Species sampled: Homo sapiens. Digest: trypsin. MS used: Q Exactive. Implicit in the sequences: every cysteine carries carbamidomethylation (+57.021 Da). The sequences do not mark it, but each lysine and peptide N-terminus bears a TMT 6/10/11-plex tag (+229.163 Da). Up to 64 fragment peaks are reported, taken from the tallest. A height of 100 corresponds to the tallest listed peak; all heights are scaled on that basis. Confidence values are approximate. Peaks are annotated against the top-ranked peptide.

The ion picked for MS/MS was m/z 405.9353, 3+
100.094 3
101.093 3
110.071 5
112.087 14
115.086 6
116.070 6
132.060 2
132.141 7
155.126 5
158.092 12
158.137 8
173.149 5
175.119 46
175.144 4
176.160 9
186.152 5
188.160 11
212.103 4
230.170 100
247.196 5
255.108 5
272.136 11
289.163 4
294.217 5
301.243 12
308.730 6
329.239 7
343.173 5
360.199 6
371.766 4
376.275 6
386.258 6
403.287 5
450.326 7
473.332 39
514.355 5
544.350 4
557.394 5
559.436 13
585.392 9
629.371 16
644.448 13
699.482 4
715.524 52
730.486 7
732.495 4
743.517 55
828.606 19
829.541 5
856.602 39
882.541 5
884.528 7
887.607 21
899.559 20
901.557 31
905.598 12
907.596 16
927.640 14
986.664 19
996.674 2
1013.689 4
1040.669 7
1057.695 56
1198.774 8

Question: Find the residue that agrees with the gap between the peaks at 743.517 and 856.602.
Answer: The gap equals 113.085 and corresponds to leucine or isoleucine (L/I), which has a residue mass of 113.084.

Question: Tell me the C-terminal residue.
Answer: Arginine, R.

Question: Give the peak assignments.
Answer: immonium R-NH3 112.087 | y1-NH3 158.092 | y1 175.119 | cleaved tag 230.170 | y2-NH3 272.136 | y2 289.163 | b1++ 294.217 | y3-NH3 343.173 | y3 360.199 | a1 559.436 | y6 629.371 | b2 644.448 | a3 715.524 | b3 743.517 | a4 828.606 | b4 856.602 | b5 927.640

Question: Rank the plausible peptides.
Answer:
1. KGVLANR (99%)

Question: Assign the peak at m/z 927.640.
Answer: Ion b5 is the peak at m/z 927.640: the first 5 residues (KGVLA), charge 1+.

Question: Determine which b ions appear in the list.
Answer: b1, b2, b3, b4 and b5.

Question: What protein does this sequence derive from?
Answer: Dehydrogenase/reductase SDR family member 2, mitochondrial (DHRS2, Q13268), residues 31 to 37.

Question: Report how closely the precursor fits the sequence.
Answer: Computed m/z 405.9361, giving -2.0 ppm error.